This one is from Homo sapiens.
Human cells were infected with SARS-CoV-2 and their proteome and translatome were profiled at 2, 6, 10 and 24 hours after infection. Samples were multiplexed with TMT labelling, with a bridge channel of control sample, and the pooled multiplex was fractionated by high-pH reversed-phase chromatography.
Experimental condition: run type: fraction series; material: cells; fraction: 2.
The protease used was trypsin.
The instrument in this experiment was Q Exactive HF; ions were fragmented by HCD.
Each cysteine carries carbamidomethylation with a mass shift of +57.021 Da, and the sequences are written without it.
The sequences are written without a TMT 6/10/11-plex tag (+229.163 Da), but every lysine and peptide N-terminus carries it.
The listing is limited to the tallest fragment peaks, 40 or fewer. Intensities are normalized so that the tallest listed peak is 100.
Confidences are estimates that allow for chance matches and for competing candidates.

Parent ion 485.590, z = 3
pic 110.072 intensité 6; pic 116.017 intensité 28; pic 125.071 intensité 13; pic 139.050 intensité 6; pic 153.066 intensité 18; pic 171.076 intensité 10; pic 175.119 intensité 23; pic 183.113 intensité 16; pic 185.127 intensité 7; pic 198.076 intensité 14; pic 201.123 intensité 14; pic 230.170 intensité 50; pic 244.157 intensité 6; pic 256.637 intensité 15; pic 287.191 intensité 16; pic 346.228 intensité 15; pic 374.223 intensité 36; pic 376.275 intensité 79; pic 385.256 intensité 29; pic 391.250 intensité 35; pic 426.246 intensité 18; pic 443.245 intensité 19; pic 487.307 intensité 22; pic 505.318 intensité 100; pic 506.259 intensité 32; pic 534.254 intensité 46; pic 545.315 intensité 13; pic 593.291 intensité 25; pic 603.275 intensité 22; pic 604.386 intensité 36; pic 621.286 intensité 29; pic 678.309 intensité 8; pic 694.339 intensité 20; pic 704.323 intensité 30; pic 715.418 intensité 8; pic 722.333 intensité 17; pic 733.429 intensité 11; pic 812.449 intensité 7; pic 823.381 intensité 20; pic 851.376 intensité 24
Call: GSCSTEVEK (prob. 99%)
Modified residues: only the fixed ones; Elemental formula: C54[13C]8H105N13[15N]2O22S; Monoisotopic mass: 1453.7488 Da; Bond coverage: 8 of 8; Order not shown by the fragments: none
Labelled peaks: 376.28 y1; 505.32 y2; 604.39 y3; 733.43 y4; 287.19 b1; 374.22 b2; 534.25 b3; 621.29 b4; 722.33 b5; 851.38 b6; 487.31 y2-H2O; 244.16 y2-H2O++; 715.42 y4-H2O; 603.28 b4-H2O; 704.32 b5-H2O; 346.23 a2; 506.26 a3; 593.29 a4; 694.34 a5; 823.38 a6; 230.17 whole tag